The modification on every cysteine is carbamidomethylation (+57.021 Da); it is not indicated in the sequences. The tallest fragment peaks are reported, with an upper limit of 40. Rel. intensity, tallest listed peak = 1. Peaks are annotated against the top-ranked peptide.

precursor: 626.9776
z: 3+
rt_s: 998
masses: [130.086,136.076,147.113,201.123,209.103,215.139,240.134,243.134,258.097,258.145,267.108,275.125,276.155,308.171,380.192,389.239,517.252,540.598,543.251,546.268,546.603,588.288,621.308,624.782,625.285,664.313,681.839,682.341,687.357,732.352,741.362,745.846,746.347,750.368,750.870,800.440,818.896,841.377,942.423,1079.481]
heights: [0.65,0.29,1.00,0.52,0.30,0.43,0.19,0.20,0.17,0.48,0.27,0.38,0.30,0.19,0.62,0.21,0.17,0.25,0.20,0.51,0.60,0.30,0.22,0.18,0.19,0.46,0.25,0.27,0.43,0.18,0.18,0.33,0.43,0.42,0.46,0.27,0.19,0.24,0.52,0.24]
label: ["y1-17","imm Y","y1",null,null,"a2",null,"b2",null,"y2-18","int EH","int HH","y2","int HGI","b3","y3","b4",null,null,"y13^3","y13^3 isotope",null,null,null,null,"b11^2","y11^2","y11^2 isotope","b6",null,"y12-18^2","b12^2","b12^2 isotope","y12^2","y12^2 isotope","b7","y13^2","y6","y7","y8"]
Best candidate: IEHHGILHTCEYLEK [99%]
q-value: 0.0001; Source protein: Cysteine desulfurase IscS (iscS, A0A1H2SK07); Species: Tepidimicrobium xylanilyticum; Neutral mass: 1877.911 Da; Stretches of unproven order: I1-E2, G5-I6, C10-E11

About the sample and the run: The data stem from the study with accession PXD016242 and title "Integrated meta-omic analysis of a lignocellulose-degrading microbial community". The sample: organism: SEM1b microbial consortium (Ruminiclostridium thermocellum, Coprothermobacter proteolyticus, Methanothermobacter thermautotrophicus and others); material: cells from culture; medium: spruce cellulose medium; time: 23 h. Proteolysis was carried out with trypsin. Run on Q Exactive, fragmented with HCD.